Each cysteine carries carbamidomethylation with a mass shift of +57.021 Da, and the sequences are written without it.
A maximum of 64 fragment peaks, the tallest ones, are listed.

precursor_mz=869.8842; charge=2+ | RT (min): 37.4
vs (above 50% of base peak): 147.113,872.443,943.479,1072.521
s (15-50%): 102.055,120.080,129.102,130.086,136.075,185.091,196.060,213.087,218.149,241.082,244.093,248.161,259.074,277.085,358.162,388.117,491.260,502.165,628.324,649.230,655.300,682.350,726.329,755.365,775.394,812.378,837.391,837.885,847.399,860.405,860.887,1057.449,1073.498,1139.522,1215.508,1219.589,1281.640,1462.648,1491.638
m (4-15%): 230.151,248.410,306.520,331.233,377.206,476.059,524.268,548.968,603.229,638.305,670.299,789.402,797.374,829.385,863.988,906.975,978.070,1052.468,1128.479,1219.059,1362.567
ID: EM[Oxidation]ENFEAPFHCLAK
Posterior probability: 99%
Runners-up: n/a
Chemical formula: C76H111N19O24S2 | Calculated mass: 1737.7491 Da | Share of listed intensity explained: 51% | Protein: Intraflagellar transport protein 27 homolog (IFT27, Q9BW83) | Residues: 156-169 | Protein's organism: Homo sapiens | Residues the ladder does not order: E1-M2, E3-N4
Peaks accounted for: 147.113 [y1], 218.149 [y2], 331.233 [y3], 491.260 [y4], 628.324 [y5], 775.394 [y6], 872.443 [y7], 943.479 [y8], 1072.521 [y9], 1219.589 [y10], 277.085 [b2], 129.102 [y1-H2O], 130.086 [y1-NH3], 213.087 [b2-CH4SO], 259.074 [b2-H2O], 388.117 [b3-H2O], 502.165 [b4-H2O], 649.230 [b5-H2O], 102.055 [a1], 837.885 [precursor-CH4SO++], 244.093 [int EN], 655.300 [int PFHCL], 120.080 [imm. F]

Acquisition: The biological source of the sample is Homo sapiens. Proteins were digested with trypsin. The fragments were produced by HCD.